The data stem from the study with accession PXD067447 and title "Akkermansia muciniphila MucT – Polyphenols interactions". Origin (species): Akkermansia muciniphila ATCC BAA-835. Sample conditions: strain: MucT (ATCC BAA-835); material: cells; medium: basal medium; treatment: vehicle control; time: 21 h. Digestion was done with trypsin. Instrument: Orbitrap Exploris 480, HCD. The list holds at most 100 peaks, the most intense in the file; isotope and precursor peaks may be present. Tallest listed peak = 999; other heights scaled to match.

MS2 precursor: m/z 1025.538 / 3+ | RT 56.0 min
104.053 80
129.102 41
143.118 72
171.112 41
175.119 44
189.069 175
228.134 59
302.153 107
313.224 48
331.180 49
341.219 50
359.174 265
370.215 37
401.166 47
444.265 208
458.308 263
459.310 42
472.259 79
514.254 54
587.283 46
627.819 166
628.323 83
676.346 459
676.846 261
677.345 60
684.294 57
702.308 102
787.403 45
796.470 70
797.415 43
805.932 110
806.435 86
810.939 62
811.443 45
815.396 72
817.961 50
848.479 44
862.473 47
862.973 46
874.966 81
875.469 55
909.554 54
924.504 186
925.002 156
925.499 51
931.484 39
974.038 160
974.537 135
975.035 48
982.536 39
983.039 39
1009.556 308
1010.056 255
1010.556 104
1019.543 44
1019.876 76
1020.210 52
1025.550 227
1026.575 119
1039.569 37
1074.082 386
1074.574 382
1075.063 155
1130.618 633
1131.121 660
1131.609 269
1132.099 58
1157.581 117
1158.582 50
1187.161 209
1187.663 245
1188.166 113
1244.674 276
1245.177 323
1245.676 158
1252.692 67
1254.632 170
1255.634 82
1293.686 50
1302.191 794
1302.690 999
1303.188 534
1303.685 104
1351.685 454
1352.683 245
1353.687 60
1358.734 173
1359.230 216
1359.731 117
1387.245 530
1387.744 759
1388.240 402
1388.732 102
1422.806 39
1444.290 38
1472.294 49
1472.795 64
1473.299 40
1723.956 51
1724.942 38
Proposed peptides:
1. MGIGIDDILEAVVQRIPPPETEQDGLLR (90%)
Theoretical neutral mass: 3073.6118 Da
Share of listed intensity explained: 91%
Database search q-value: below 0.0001
Protein: Elongation factor 4 (lepA, B2UQX7)
Residues: 167-194
Precursor neutral mass: 3073.592 Da
Peak identities: [(104.053, "immonium M"), (143.118, "internal GI-28"), (171.112, "internal GI"), (175.119, "y1"), (189.069, "b2"), (228.134, "internal VQ"), (302.153, "b3"), (331.180, "a4"), (341.219, "internal GIGI"), (359.174, "b4"), (401.166, "internal GIDD"), (444.265, "a5"), (458.308, "y4"), (459.310, "y4 M+1"), (472.259, "b5"), (587.283, "b6"), (627.819, "y11^2+"), (628.323, "y11^2+ M+1"), (676.346, "y12^2+"), (676.846, "y12^2+ M+1"), (677.345, "y12^2+ M+2"), (702.308, "b7"), (787.403, "a8"), (797.415, "b15-17^2+"), (805.932, "b15^2+"), (806.435, "b15^2+ M+1"), (810.939, "y14^2+"), (811.443, "y14^2+ M+1"), (815.396, "b8"), (862.473, "b16^2+"), (862.973, "b16^2+ M+1"), (874.966, "y15^2+"), (875.469, "y15^2+ M+1"), (924.504, "y16^2+"), (925.002, "y16^2+ M+1"), (925.499, "y16^2+ M+2"), (931.484, "y8"), (974.038, "y17^2+"), (974.537, "y17^2+ M+1"), (975.035, "y17^2+ M+2"), (1009.556, "y18^2+"), (1010.056, "y18^2+ M+1"), (1010.556, "y18^2+ M+2"), (1019.543, "prec-18^3+"), (1019.876, "prec-18^3+ M+1"), (1020.210, "prec-18^3+ M+2"), (1025.550, "prec^3+"), (1074.082, "y19^2+"), (1074.574, "y19^2+ M+1"), (1130.618, "y20^2+"), (1131.121, "y20^2+ M+1"), (1157.581, "y10"), (1158.582, "y10 M+1"), (1187.161, "y21^2+"), (1187.663, "y21^2+ M+1"), (1188.166, "y21^2+ M+2"), (1244.674, "y22^2+"), (1245.177, "y22^2+ M+1"), (1245.676, "y22^2+ M+2"), (1254.632, "y11"), (1255.634, "y11 M+1"), (1302.191, "y23^2+"), (1302.690, "y23^2+ M+1"), (1303.188, "y23^2+ M+2"), (1303.685, "y23^2+ M+3"), (1351.685, "y12"), (1352.683, "y12 M+1"), (1353.687, "y12 M+2"), (1358.734, "y24^2+"), (1359.230, "y24^2+ M+1"), (1359.731, "y24^2+ M+2"), (1387.245, "y25^2+"), (1387.744, "y25^2+ M+1"), (1388.240, "y25^2+ M+2"), (1388.732, "y25^2+ M+3"), (1472.294, "y27^2+"), (1472.795, "y27^2+ M+1"), (1473.299, "y27^2+ M+2")]